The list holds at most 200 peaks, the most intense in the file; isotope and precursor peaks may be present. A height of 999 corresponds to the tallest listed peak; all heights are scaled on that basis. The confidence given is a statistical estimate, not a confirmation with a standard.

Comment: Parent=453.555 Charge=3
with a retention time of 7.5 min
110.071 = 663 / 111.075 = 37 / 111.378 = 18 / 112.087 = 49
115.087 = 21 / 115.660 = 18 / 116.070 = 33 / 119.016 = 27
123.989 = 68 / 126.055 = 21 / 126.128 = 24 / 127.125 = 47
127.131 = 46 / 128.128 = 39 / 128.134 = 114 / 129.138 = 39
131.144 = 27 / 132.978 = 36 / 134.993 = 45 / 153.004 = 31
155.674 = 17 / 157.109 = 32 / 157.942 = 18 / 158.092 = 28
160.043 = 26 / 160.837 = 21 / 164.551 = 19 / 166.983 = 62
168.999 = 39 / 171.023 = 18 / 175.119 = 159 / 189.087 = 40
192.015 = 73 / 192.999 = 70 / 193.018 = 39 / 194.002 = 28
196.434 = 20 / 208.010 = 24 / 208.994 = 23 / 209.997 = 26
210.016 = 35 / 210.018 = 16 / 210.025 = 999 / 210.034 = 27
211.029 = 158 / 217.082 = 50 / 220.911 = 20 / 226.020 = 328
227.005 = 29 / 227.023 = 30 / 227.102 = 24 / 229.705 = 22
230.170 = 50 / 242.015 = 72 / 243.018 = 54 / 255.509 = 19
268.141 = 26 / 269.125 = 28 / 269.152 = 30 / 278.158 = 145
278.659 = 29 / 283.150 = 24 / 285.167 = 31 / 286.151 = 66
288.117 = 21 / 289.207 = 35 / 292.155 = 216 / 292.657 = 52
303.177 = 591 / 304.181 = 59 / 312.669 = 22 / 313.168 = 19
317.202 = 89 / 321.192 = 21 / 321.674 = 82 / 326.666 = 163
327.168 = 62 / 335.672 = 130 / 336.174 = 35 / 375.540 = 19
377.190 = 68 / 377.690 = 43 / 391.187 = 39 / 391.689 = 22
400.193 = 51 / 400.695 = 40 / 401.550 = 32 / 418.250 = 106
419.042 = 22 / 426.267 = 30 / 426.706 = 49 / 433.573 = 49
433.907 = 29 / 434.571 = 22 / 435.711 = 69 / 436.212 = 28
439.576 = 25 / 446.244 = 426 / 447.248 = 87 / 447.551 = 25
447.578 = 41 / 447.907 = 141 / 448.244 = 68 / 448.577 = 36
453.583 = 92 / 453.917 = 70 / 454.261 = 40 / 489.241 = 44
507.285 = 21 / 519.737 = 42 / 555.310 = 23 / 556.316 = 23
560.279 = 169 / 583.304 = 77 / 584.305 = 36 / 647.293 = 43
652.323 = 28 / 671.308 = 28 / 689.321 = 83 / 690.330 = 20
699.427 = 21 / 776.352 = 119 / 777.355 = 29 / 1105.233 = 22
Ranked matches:
  [TMT6plex]-SEHSEAADQR, 0.99
Mods: a TMT 6/10/11-plex tag on the N-terminus
Chemical formula: C51[13C]4H88N17[15N]O22
Intensity explained: 54%
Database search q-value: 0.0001
Observed mass: 1357.643 Da
Residues whose order the peaks leave open: A7-D8
Marked peaks: y_1 = 175.119; y_2 = 303.177; y_4 = 489.241; y_5 = 560.279; y_6 = 689.321; y_7 = 776.352; b_1 = 317.202; b_2 = 446.244; b_3 = 583.304; b_3++ = 292.155; b_4++ = 335.672; b_5++ = 400.193; b_6++ = 435.711; y_1-H2O = 157.109; y_1-NH3 = 158.092; y_2-H2O = 285.167; y_2-NH3 = 286.151; y_6-H2O = 671.308; b_3-H2O++ = 283.150; b_4-H2O = 652.323; b_4-H2O++ = 326.666; b_5-H2O++ = 391.187; b_6-H2O++ = 426.706; b_8-H2O++ = 519.737; a_1 = 289.207; a_2 = 418.250; a_3 = 555.310; precursor-H2O+++ = 447.551; internal-SE-CO = 189.087; internal-SE = 217.082; internal-SEA = 288.117; H immonium = 110.071; R-NH3 immonium = 112.087; intact tag = 230.170; reporter = 126.128; reporter = 127.125; reporter = 127.131; reporter = 128.128; reporter = 128.134; reporter = 129.138; reporter = 131.144; H immonium isotope = 111.075; b_3++ isotope = 292.657; y_2 isotope = 304.181; b_4-H2O++ isotope = 327.168; b_4++ isotope = 336.174; b_5-H2O++ isotope = 391.689; b_5++ isotope = 400.695; b_6++ isotope = 436.212; b_2 isotope = 447.248; b_3 isotope = 584.305; y_6 isotope = 690.330; y_7 isotope = 777.355

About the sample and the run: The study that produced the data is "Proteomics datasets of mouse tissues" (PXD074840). Species sampled: Mus musculus. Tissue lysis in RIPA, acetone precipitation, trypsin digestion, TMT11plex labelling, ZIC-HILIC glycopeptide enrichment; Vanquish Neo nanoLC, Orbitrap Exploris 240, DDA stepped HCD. Recorded for this sample: strain: C57BL/6N; sex: male and female mixed in TMT set. Proteins were digested with trypsin. Instrument and fragmentation method: Orbitrap Exploris 240, HCD.